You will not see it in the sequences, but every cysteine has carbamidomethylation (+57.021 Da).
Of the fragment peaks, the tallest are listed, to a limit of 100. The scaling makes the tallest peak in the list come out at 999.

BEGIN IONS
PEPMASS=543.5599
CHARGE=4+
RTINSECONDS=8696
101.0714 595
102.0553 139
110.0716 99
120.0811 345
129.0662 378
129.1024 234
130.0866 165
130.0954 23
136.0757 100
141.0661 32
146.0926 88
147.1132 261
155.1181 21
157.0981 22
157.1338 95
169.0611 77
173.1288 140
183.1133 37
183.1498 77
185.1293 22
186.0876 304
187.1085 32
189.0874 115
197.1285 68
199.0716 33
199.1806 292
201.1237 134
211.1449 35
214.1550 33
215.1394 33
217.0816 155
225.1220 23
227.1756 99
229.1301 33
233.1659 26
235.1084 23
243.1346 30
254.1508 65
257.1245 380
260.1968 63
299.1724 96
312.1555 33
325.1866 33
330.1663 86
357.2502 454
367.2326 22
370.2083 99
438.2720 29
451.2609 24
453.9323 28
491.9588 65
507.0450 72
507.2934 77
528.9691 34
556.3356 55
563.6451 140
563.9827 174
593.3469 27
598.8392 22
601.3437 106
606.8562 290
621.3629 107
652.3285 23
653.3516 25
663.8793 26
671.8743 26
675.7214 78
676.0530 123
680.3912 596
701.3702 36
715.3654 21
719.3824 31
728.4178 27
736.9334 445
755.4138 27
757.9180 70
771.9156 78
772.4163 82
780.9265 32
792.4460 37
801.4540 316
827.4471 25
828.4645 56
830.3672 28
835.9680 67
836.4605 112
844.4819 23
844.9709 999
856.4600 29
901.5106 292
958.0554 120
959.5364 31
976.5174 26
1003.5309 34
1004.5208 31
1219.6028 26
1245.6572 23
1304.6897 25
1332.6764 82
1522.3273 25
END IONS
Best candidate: AGQLLSELFTNRKENIPLK
Estimated confidence: moderate, 80%
Lower-ranked matches: AGQLISELFTNRKENIPLK [very low, 15%]
Leucine and isoleucine cannot be told apart here.
Ions assigned for the leading candidate: 101.0714 = a(2); 102.0553 = imm(E); 120.0811 = imm(F); 129.0662 = b(2); 129.1024 = y(1)-H2O; 130.0866 = y(1)-NH3; 147.1132 = y(1); 173.1288 = internal-LS-CO; 183.1133 = internal-LS-H2O; 183.1498 = internal-IP-CO; 186.0876 = internal-GQ; 189.0874 = internal-SE-CO; 199.0716 = internal-SE-H2O; 199.1806 = internal-LL-CO; 201.1237 = internal-LS; 211.1449 = internal-IP; 215.1394 = internal-EL-CO; 217.0816 = internal-SE; 225.1220 = internal-EL-H2O; 227.1756 = internal-LL; 229.1301 = a(3); 243.1346 = internal-EL; 257.1245 = b(3); 260.1968 = y(2); 299.1724 = internal-GQL; 312.1555 = internal-LSE-H2O; 325.1866 = internal-NIP; 330.1663 = internal-LSE; 357.2502 = y(3); 370.2083 = b(4); 438.2720 = internal-NIPL; 453.9323 = y(11)+++; 556.3356 = y(9)++; 563.6451 = y(14)+++; 563.9827 = y(14)+++ M+1; 601.3437 = y(15)+++; 606.8562 = y(10)++; 671.8743 = y(11)-NH3++; 680.3912 = y(11)++; 728.4178 = y(12)-NH3++; 736.9334 = y(12)++; 792.4460 = y(13)-H2O++; 801.4540 = y(13)++; 835.9680 = y(14)-H2O++; 836.4605 = y(14)-NH3++; 844.9709 = y(14)++; 901.5106 = y(15)++; 958.0554 = y(16)++

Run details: The origin of the sample is Homo sapiens. Recorded for this sample: method: Q Exactive, LC-MS/MS. Proteolysis: trypsin. The method of fragmentation was HCD.